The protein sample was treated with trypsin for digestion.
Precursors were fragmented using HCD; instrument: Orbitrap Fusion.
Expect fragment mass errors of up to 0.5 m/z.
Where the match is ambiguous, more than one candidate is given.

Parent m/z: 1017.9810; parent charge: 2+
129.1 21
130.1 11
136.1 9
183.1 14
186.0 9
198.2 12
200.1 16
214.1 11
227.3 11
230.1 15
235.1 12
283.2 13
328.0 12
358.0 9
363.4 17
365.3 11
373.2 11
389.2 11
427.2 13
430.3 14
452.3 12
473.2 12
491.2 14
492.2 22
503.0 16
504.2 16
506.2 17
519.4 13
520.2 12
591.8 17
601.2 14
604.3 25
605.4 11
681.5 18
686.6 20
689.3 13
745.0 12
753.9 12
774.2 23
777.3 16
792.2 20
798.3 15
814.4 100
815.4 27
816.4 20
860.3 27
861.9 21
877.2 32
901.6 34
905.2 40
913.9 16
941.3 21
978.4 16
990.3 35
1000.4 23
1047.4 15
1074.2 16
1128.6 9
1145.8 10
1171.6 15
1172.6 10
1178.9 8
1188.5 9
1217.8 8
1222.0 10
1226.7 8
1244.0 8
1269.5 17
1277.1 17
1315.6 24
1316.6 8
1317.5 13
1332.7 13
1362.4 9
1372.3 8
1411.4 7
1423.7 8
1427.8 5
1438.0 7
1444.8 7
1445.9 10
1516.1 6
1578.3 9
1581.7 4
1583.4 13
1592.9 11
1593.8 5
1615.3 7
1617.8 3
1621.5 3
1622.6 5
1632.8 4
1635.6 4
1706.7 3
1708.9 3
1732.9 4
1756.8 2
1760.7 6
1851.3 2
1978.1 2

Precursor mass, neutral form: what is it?
From (m/z − 1.00728) × 2 we get 2033.947 Da.

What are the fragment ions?
363.4 y_3
491.2 y_4
604.3 y_5
814.4 y_7
1171.6 y_10
1315.6 y_12
1444.8 y_13
1706.7 y_15
200.1 b_2
777.3 b_7
473.2 y_4-H2O
1427.8 y_13-NH3
183.1 b_2-NH3
427.2 b_4-NH3
1756.8 b_16-NH3
605.4 y_5 M+1
815.4 y_7 M+1
1172.6 y_10 M+1
1316.6 y_12 M+1

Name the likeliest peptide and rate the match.
AQEDFEGSEEVPLIQTKD
How sure: 0.99

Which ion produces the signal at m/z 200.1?
m/z 200.1 is assigned as b_2, that is, the first 2 residues (AQ), charge 1+.